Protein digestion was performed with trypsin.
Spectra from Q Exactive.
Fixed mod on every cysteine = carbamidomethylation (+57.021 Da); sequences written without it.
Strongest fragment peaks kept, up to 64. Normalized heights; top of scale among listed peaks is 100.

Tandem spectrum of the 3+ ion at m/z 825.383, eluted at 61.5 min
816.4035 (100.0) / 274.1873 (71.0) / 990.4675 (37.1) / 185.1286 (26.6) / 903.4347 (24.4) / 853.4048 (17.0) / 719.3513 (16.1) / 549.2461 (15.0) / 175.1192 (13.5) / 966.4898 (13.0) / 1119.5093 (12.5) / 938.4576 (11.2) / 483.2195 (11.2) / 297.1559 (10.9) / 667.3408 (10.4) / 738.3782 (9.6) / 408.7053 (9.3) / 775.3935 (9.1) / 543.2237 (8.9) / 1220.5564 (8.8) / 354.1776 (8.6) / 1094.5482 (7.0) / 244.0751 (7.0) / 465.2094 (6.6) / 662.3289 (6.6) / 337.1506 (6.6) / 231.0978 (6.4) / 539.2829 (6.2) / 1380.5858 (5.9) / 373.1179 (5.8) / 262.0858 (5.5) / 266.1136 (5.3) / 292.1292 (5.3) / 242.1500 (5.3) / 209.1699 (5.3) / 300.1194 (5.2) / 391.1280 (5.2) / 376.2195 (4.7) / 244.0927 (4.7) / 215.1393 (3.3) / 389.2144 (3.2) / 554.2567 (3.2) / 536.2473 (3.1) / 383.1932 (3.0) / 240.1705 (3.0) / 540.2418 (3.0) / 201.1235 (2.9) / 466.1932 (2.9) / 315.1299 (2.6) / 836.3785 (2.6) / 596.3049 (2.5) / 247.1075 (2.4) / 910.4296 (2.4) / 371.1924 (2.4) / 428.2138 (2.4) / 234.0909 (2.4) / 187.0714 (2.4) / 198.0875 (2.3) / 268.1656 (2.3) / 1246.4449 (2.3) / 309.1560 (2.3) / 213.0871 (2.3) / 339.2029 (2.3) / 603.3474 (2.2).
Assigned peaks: y1 +R = 175.1192, y2 +V = 274.1873, y3 +D = 389.2144, y4 +C = 549.2461, y5 +I = 662.3289, y6 +G = 719.3513, y7 +P = 816.4035, y7++ = 408.7053, y8 +S = 903.4347, y9 +S = 990.4675, y10 +E = 1119.5093, y11 +T = 1220.5564, y12 +C = 1380.5858, b2 +AI = 185.1286, b4 +EG = 371.1924, b6 +PA = 539.2829, b7 +Q = 667.3408, b8 +A = 738.3782, b9 +D = 853.4048, b10 +I = 966.4898, b11 +Q = 1094.5482, b9-NH3 = 836.3785, internal EG = 187.0714, internal TE-H2O = 213.0871, internal TE = 231.0978, internal CT-CO = 234.0909, internal IQ = 242.1500, internal CT-H2O = 244.0751, internal CT = 262.0858, internal PGI = 268.1656, internal PAQ = 297.1559, internal QAD = 315.1299, internal GPAQ = 354.1776, internal CTE-H2O = 373.1179, internal CTE = 391.1280, internal QADI = 428.2138, internal PAQAD = 483.2195, internal PGICD = 543.2237, internal PAQADI = 596.3049
Suggested sequence: AIEGPAQADIQCTESSPGICDVR
Confidence: very strong, 99%
Mods: only the fixed ones; Elemental formula: C100H164N30O39S2; Calculated mass: 2473.1213 Da; Cleavages seen: 19 of 22; Neutral mass: 2473.127 Da; Peptide ends: one end was not made by the enzyme; Order taken from the database: A1-I2, E3-G4, P5-A6